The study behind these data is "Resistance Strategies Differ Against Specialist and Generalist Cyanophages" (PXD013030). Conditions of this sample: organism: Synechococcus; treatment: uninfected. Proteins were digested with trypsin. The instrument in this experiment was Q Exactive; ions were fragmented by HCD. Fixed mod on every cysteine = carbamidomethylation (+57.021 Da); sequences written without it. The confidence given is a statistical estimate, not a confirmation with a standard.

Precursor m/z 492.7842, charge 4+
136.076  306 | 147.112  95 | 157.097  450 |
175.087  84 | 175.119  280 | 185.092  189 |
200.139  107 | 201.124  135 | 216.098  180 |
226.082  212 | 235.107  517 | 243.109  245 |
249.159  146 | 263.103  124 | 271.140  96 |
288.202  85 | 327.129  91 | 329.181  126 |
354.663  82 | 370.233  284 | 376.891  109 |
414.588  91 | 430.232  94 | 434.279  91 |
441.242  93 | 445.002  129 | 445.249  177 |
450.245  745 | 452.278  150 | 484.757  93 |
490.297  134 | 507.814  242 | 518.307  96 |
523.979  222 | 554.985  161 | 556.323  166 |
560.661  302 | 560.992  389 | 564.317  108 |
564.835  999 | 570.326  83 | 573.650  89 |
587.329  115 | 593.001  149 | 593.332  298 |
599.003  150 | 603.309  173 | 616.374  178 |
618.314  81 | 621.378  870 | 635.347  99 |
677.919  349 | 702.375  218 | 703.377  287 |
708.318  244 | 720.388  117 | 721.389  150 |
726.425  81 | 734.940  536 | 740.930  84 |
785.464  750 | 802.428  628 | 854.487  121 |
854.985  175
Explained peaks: 564.835 = y9++, 621.378 = y10++, 785.464 = y13++, 734.940 = y12++, 157.097 = b2, 677.919 = y11++, 370.233 = y6++, 175.119 = y1, 243.109 = internal-NQ, 507.814 = y8++, 523.979 = y13+++, 216.098 = internal-TN, 556.323 = y9-NH3++, 452.278 = y11+++, 490.297 = y12+++, 329.181 = internal-TNL, 376.891 = y9+++, 271.140 = b3, 414.588 = y10+++, 434.279 = y7++, 288.202 = y2, 726.425 = y12-NH3++
Hits: {"GVNQTNLLNFKPTRPIR": "99%"}
Chemical formula: C87H146N28O24 | Explained intensity: 45% | Bonds covered: 12 of 16 | Order not shown by the fragments: G1-V2, P12-P15